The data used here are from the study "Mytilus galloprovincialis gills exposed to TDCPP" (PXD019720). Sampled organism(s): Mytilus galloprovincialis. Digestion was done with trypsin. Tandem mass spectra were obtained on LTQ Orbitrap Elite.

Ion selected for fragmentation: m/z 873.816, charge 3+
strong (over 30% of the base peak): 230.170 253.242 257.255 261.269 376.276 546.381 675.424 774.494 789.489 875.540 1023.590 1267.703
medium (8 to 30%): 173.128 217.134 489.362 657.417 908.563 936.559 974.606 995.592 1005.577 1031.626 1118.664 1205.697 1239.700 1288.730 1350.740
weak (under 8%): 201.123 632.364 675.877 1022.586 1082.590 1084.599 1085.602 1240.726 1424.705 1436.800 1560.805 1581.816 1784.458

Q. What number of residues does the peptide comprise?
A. A total of 18 residues.

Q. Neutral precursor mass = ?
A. 2618.426 Da, i.e. (m/z − 1.00728) × 3.

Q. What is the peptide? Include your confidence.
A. [+229.1629]-SK[+229.1629]DFSPFM[+15.9949]SSGVTVEGIK[+229.1629] (confident)

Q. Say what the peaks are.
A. y(1) at 376.276, y(2) at 489.362, y(3) at 546.381, y(4) at 675.424, y(5) at 774.494, y(6) at 875.540, y(7) at 974.606, y(8) at 1031.626, y(9) at 1118.664, y(10) at 1205.697, b(3) at 789.489, b(4) at 936.559, b(5) at 1023.590, b(7) at 1267.703, y(4)-H2O at 657.417, y(11)-CH4SO at 1288.730, b(5)-H2O at 1005.577, b(8)-CH4SO at 1350.740, a(4) at 908.563, a(5) at 995.592, int. VT-CO at 173.128, int. VT at 201.123, cleaved tag at 230.170

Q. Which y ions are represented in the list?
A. y1, y2, y3, y4, y5, y6, y7, y8, y9 and y10.

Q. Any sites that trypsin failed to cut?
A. Yes: after K2 (1 in all).